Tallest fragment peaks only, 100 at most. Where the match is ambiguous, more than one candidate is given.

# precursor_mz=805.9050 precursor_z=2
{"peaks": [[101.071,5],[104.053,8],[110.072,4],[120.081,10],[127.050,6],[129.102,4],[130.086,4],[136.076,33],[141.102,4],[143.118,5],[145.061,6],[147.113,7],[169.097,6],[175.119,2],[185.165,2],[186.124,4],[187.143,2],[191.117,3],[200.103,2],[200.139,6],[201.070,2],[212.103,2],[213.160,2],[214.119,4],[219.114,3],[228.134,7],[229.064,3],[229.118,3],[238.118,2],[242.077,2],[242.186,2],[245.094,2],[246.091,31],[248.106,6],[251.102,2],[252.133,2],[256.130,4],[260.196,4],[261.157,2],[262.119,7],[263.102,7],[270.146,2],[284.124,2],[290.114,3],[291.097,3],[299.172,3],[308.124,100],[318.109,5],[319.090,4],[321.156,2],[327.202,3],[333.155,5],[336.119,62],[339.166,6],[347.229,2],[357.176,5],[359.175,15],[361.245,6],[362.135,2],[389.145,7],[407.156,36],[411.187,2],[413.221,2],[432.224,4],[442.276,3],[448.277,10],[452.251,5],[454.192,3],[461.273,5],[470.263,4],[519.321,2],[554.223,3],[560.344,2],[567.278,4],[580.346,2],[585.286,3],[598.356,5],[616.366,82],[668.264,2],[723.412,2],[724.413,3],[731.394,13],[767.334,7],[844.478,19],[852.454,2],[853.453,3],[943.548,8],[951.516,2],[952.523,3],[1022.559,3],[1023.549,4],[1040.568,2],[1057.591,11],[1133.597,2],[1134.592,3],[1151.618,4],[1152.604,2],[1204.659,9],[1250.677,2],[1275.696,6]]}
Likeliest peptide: (cam)-DYAFNVLDPASTLK - likely, 70%; alternatively anything else - unlikely, 30%
Observed mass: 1609.795 Da
Annotated peaks: y1 at 147.11; y2 at 260.20; y3 at 361.25; y4 at 448.28; y6 at 616.37; y7 at 731.39; y8 at 844.48; y9 at 943.55; y10 at 1057.59; y11 at 1204.66; y12 at 1275.70; b2 at 336.12; b3 at 407.16; b4 at 554.22; b5 at 668.26; b6 at 767.33; y1-H2O at 129.10; y1-NH3 at 130.09; y2-H2O at 242.19; y6-H2O at 598.36; y10-NH3 at 1040.57; b2-H2O at 318.11; b3-H2O at 389.15; a1 at 145.06; a2 at 308.12; internal-PA-CO at 141.10; internal-PA at 169.10; internal-VL-CO at 185.17; internal-NV-CO at 186.12; internal-AF-CO at 191.12; internal-VL at 213.16; internal-NV at 214.12; internal-AF at 219.11; internal-LD at 229.12; internal-PAS-H2O at 238.12; internal-PAS at 256.13; internal-FN at 262.12; internal-DPA at 284.12; internal-NVL at 327.20; internal-AFN at 333.16; internal-PAST at 357.18; internal-AFNV at 432.22; internal-PASTL at 470.26; immonium F at 120.08; immonium Y at 136.08

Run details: Material from Methylomonas sp. was analysed. Experimental condition: strain: DH-1; material: cells; medium: nitrate mineral salts medium with 20% methane. Digested with trypsin. Note that the data were acquired on Q Exactive Plus with HCD fragmentation.